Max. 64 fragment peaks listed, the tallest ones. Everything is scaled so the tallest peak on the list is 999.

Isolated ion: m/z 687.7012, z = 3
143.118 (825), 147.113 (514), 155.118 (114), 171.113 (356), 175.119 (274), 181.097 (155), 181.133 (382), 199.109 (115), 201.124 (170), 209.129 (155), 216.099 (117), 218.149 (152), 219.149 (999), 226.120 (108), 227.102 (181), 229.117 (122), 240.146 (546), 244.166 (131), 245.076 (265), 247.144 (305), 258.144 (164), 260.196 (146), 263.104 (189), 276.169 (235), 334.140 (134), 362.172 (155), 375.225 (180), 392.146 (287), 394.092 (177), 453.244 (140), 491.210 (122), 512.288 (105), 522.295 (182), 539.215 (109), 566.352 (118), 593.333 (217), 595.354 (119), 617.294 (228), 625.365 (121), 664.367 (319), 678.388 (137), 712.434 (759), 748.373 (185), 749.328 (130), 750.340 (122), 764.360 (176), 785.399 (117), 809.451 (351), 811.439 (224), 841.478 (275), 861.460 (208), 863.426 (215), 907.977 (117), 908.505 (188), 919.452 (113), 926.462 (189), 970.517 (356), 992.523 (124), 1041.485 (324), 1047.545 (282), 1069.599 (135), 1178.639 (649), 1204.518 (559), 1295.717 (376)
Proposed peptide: VFDEFKP(ox)LVEEPQNLIK - 0.70
Fragment assignments:
y1 147.11
y2 260.20
y4^2 244.17
y6 712.43
y7 841.48
y8 970.52
y9 1069.60
y11 1295.72
y15^2 907.98
b2 247.14
b3 362.17
b4 491.21
b8 992.52
b6-18 748.37
a2 219.15
FDE internal 392.15
PQNL internal 453.24
FDEF internal 539.22

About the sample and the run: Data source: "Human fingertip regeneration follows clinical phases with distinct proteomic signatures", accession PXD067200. The sample was taken from Homo sapiens. Wound fluid proteins separated by gel; gel regions excised, reduced, alkylated, in-gel trypsin digested; retention time peptide standards spiked; nano-LC with trap column, 90 min gradient; Q Exactive HF data-dependent acquisition, label-free. Sample conditions: material: wound fluid; clinical group: fingertip amputation wound; treatment: silicone finger cap. Proteins were digested with trypsin. For these measurements the instrument was Q Exactive HF.